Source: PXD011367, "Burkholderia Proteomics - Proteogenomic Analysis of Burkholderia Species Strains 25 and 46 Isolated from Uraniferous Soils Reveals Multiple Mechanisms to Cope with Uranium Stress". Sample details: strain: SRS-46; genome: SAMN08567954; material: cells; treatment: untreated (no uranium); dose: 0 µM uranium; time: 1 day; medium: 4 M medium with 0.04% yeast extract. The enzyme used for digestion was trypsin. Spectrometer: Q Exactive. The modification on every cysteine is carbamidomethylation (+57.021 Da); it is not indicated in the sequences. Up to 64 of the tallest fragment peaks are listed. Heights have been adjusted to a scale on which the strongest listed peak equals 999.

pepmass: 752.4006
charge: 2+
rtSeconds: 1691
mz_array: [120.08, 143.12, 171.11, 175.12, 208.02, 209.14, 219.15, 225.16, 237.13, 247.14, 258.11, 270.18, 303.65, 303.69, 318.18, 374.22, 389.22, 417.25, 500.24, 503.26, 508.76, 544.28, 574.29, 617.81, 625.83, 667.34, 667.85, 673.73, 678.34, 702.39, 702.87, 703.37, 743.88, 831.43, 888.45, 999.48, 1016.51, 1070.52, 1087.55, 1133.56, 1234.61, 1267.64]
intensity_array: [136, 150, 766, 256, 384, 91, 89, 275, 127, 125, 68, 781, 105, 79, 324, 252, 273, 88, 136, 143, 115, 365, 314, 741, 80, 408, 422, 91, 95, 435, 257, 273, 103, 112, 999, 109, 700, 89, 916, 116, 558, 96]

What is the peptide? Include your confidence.
#1 VAVFAQGEKAEQAR [secure, 99%]

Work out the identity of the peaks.
Imm-F 120.08, a2 143.12, b2 171.11, y1 175.12, int. VF-CO 219.15, int. VF 247.14, int. EQ 258.11, b3 270.18, int. AVF 318.18, y3 374.22, int. AVFA 389.22, b4 417.25, y9-NH3++ 500.24, y4 503.26, y9++ 508.76, y10++ 544.28, y5 574.29, y11++ 617.81, y12++ 667.34, y6 702.39, y13++ 702.87, y13++ M+1 703.37, precursor-NH3++ 743.88, y7 831.43, y8 888.45, y9-NH3 999.48, y9 1016.51, y10-NH3 1070.52, y10 1087.55, y11 1234.61

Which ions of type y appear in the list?
y1, y3, y4, y5, y6, y7, y8, y9, y10, y11, y12 and y13.